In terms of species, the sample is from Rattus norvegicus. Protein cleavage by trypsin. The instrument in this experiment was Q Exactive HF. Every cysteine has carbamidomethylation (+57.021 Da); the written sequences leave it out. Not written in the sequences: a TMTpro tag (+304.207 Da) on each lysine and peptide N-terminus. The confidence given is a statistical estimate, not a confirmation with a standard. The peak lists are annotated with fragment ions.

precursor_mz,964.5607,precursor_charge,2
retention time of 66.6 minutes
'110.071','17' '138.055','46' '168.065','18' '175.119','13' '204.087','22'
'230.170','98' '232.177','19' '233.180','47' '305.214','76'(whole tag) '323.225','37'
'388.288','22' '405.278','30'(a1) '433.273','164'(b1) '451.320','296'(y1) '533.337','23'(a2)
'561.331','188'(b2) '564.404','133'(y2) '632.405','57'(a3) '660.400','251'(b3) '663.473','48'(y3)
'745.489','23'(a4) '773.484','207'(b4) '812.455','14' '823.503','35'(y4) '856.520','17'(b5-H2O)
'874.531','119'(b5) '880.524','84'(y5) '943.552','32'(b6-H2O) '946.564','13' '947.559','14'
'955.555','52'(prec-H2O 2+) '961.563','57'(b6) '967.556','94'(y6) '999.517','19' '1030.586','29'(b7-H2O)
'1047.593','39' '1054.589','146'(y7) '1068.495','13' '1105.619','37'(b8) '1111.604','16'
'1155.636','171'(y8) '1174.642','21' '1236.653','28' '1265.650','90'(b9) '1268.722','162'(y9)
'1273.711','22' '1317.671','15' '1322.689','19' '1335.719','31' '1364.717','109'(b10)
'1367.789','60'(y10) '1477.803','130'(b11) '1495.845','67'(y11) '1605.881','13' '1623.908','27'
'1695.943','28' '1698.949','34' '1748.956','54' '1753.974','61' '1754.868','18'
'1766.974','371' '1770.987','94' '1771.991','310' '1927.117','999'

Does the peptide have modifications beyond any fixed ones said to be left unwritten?
No.

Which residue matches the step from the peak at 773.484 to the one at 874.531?
Subtraction gives 101.047, which matches the residue mass of threonine (T) (101.048).

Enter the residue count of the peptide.
The peptide has 12 residues.

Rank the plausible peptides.
1. QQVLTSSGCVIK (confidence 0.99)

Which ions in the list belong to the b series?
b1, b2, b3, b4, b5, b6, b8, b9, b10 and b11.

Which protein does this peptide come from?
C-type lectin domain containing 16A (Clec16a, A0A8I5ZW56), residues 569 to 580.

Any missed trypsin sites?
None were missed.

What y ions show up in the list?
y1, y2, y3, y4, y5, y6, y7, y8, y9, y10 and y11.